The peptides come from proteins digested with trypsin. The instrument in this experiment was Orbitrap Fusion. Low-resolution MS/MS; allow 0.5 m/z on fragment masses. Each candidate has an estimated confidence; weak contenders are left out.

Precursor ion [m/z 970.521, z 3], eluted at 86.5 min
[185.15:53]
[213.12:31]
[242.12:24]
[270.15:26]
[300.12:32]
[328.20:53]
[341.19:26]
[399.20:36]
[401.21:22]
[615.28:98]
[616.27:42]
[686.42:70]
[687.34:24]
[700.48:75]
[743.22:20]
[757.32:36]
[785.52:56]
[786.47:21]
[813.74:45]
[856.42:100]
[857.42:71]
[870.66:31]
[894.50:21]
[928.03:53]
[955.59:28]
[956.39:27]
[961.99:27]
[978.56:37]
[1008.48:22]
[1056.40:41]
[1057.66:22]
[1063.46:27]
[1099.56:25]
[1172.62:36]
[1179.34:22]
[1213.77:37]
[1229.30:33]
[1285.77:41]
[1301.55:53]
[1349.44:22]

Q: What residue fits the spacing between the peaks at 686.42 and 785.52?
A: Difference 99.10, in line with valine (V) (residue mass 99.07).

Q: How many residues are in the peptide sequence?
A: The peptide is 28 residues long.

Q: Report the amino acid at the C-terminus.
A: Arginine (R)

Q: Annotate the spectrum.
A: 615.28 (y6) | 686.42 (y7 +A) | 785.52 (y8 +V) | 856.42 (y9 +A) | 955.59 (y10 +V) | 1056.40 (y11 +T) | 1008.48 (y19++) | 1057.66 (y20++ +V) | 1179.34 (y22++ +NE) | 1349.44 (y26++) | 213.12 (b2 +LV) | 270.15 (b3 +G) | 341.19 (b4 +A) | 700.48 (b13++) | 757.32 (b14++ +L) | 813.74 (b15++ +L) | 1063.46 (b20++) | 185.15 (a2) | 242.12 (a3) | 616.27 (y6 isotope) | 687.34 (y7 isotope) | 786.47 (y8 isotope) | 857.42 (y9 isotope)

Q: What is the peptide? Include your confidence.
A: LVGALVNEVHDDHLLLDTVAVAPGTQGR
Confidence: 99%
Alternative assignments: none

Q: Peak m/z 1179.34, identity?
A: m/z 1179.34 is assigned as y22++, that is, the last 22 residues (NEVHDDHLLLDTVAVAPGTQGR), charge 2+.

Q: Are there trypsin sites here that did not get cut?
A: None.

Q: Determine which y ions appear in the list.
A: y6, y7, y8, y9, y10, y11, y19, y20, y22 and y26.